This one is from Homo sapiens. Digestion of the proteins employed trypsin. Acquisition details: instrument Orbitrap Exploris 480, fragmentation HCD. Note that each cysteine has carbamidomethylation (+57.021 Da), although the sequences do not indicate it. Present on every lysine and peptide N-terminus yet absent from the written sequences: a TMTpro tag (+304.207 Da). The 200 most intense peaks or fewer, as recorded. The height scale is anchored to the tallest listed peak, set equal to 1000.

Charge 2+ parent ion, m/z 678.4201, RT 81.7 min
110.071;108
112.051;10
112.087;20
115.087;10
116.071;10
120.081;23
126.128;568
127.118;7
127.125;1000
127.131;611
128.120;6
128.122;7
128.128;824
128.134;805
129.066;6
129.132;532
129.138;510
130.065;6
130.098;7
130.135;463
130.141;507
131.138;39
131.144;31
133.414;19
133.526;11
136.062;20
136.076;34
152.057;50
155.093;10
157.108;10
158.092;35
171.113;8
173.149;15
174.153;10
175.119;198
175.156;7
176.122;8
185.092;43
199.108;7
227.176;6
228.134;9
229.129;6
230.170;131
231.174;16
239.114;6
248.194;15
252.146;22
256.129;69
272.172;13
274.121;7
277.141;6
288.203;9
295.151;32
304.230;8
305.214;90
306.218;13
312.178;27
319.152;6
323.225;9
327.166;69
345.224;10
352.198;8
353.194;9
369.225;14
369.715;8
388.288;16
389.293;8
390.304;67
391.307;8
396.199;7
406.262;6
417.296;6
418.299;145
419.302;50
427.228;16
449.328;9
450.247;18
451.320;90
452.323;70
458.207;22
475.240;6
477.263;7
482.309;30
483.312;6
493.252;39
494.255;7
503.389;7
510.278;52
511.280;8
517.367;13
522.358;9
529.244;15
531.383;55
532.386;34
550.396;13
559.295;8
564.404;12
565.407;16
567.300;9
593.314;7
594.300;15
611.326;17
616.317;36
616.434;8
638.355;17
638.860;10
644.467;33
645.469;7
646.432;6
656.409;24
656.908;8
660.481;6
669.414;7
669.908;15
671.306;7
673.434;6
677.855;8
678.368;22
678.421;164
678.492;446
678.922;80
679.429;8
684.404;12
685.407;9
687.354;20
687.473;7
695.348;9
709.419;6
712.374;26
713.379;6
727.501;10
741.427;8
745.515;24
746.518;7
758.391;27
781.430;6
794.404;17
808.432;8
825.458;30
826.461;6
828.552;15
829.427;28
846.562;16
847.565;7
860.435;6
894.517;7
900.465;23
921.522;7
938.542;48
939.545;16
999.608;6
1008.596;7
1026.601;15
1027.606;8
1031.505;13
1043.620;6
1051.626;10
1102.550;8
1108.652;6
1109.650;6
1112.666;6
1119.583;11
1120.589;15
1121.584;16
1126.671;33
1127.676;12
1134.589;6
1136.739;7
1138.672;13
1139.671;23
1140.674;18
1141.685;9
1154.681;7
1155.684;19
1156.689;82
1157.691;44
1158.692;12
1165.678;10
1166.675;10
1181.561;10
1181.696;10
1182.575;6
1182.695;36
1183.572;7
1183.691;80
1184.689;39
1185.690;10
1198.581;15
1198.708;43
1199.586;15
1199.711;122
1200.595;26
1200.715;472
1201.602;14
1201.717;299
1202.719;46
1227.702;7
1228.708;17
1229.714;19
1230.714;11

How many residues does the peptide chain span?
The peptide is 9 residues long.

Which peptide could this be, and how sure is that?
LLLTTPTHR
How sure: very strong

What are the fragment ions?
175.119 y1+
312.178 y2+
510.278 y4+
611.326 y5+
712.374 y6+
825.458 y7+
938.542 y8+
418.299 b1+
531.383 b2+
644.467 b3+
745.515 b4+
846.562 b5+
157.108 y1-H2O+
158.092 y1-NH3+
295.151 y2-NH3+
396.199 y3-NH3+
493.252 y4-NH3+
593.314 y5-H2O+
594.300 y5-NH3+
695.348 y6-NH3+
808.432 y7-NH3+
921.522 y8-NH3+
727.501 b4-H2O+
828.552 b5-H2O+
390.304 a1+
503.389 a2+
669.414 parent-H2O++
669.908 parent-NH3++
678.421 parent++
110.071 immonium H
112.087 immonium R-NH3
305.214 tag ion
126.128 reporter
127.118 reporter
127.125 reporter
127.131 reporter
128.122 reporter
128.128 reporter
128.134 reporter
129.132 reporter
129.138 reporter
130.135 reporter
130.141 reporter
131.138 reporter
131.144 reporter
176.122 y1+ isotope
306.218 tag ion isotope
391.307 a1+ isotope
419.302 b1+ isotope
494.255 y4-NH3+ isotope
511.280 y4+ isotope
532.386 b2+ isotope
645.469 b3+ isotope
678.922 parent++ isotope
679.429 parent++ 2nd isotope
713.379 y6+ isotope
746.518 b4+ isotope
826.461 y7+ isotope
847.565 b5+ isotope
939.545 y8+ isotope

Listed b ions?
b1, b2, b3, b4 and b5.

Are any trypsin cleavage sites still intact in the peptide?
None.